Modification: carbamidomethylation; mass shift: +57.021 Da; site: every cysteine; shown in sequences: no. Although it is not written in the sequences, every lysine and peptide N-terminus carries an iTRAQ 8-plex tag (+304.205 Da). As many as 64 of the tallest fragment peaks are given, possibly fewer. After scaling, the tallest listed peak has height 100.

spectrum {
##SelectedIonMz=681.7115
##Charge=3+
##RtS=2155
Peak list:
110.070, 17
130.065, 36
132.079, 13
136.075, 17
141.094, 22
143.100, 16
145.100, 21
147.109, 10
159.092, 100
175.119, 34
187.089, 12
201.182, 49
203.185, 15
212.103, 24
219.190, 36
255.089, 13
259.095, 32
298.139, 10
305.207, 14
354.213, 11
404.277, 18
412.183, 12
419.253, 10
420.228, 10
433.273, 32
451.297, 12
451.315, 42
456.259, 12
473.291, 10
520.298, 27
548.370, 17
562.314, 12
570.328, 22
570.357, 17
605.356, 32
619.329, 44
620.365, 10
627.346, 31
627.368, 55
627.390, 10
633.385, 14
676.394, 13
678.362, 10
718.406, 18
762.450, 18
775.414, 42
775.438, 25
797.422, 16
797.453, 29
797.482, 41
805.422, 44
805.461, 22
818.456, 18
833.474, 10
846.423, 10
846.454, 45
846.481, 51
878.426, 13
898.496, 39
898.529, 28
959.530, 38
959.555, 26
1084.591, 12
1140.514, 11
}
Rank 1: QEGVGALWTGIGPNIAR - very high
PTMs: only the fixed ones
Formula: C84[13C]7H147N26[15N]O26
Theoretical neutral mass: 2042.1216 Da
Error: -4.4 ppm
Neutral mass: 2042.113 Da
Stretches of unproven order: G10-I11, N14-A16
Peak labels: [(175.119, "y(1)"), (473.291, "y(4)"), (570.328, "y(5)"), (627.368, "y(6)"), (797.453, "y(8)"), (898.496, "y(9)"), (1084.591, "y(10)"), (433.273, "b(1)"), (562.314, "b(2)"), (619.329, "b(3)"), (718.406, "b(4)"), (775.414, "b(5)"), (846.454, "b(6)"), (959.555, "b(7)"), (456.259, "y(4)-NH3"), (797.422, "y(16)-NH3++"), (159.092, "immonium W")]

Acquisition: Sample origin: Arachis hypogaea. The sample: run type: fraction series; material: shell; extract: high-pH reversed-phase peptide fraction; itraq channels: mixed treatment conditions. Proteins were cut into peptides with trypsin. Instrument for these spectra: TripleTOF 5600.